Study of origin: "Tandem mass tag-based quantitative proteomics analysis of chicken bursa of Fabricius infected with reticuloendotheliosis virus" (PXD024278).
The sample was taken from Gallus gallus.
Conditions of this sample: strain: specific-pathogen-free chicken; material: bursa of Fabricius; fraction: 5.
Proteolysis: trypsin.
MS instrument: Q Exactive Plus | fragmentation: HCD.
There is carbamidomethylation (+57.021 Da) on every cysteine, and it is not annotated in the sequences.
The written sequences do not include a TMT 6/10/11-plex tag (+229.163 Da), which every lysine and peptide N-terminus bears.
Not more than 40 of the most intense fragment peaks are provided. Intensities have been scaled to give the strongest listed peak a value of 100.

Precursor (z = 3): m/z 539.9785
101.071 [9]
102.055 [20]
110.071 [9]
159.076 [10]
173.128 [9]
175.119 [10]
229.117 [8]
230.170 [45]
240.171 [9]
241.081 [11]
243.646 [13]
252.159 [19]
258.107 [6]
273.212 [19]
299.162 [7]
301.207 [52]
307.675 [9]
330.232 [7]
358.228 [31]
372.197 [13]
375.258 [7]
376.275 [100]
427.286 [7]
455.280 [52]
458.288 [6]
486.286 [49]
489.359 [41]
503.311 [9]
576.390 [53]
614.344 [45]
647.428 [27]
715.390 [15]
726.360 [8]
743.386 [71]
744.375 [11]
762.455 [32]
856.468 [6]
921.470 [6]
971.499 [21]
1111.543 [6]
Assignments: 101.071 [Q immonium], 102.055 [E immonium], 159.076 [internal-AS], 229.117 [internal-LD], 230.170 [tag ion], 258.107 [internal-QE], 330.232 [a1+], 358.228 [b1+], 376.275 [y1+], 458.288 [a2+], 486.286 [b2+], 489.359 [y2+], 576.390 [y3+], 614.344 [b3+], 647.428 [y4+], 715.390 [a4+], 726.360 [b4-NH3+], 743.386 [b4+], 762.455 [y5+], 856.468 [b5+], 971.499 [b6+]
Peptide: QQQELDASLK
Reliability: 0.99
Mods: only the fixed ones; Calculated monoisotopic mass: 1616.9139 Da; Precursor error: -0.2 ppm; Matched intensity: 69%; Protein: non-specific serine/threonine protein kinase (SLK, E1BQV7); Protein's organism: Gallus gallus; Neutral mass: 1616.914 Da; Order not fixed by the main ion series: none